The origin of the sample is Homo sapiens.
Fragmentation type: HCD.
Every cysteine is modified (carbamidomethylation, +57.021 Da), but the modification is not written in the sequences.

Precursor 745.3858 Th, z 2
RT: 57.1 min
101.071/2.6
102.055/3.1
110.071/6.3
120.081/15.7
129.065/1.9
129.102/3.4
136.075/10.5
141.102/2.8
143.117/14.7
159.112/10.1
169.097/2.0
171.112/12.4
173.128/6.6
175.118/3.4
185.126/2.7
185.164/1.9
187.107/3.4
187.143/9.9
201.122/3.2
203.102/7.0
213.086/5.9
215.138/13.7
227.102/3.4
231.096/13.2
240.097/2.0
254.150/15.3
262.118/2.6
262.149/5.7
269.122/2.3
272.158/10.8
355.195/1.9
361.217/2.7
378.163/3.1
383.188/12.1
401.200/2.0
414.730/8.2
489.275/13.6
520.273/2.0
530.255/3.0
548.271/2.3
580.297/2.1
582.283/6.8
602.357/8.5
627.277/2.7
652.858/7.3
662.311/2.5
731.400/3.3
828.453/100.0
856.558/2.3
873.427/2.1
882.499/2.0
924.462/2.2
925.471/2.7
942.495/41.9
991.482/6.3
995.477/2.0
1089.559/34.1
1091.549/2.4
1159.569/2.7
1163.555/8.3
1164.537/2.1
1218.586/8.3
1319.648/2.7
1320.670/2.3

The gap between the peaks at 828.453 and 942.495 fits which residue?
The gap amounts to 114.042; the matching residue is asparagine (N) at residue mass 114.043.

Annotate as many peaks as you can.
[(828.453, "y7"), (942.495, "y8"), (1089.559, "y9"), (120.081, "immonium F"), (254.150, "b3-18"), (143.117, "a2"), (215.138, "int(LT)"), (489.275, "y4"), (231.096, "int(TE)"), (171.112, "b2"), (383.188, "b4-18"), (272.158, "b3"), (159.112, "int(VS-28)"), (187.143, "int(LT-28)"), (602.357, "y5"), (414.730, "y7^2"), (203.102, "int(TE-28)"), (213.086, "int(TE-18)"), (262.149, "y2"), (227.102, "int(PE)"), (187.107, "int(VS)"), (175.118, "y1"), (731.400, "y6"), (102.055, "immonium E"), (378.163, "int(TEF)"), (530.255, "b5-18"), (1319.648, "y11"), (925.471, "y8-17"), (361.217, "y3"), (101.071, "immonium Q"), (262.118, "int(FN)"), (662.311, "b6"), (548.271, "b5"), (520.273, "a5"), (401.200, "b4"), (169.097, "int(VS-18)")]

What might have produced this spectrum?
GLTEFNPEIQVSR, confident, 99%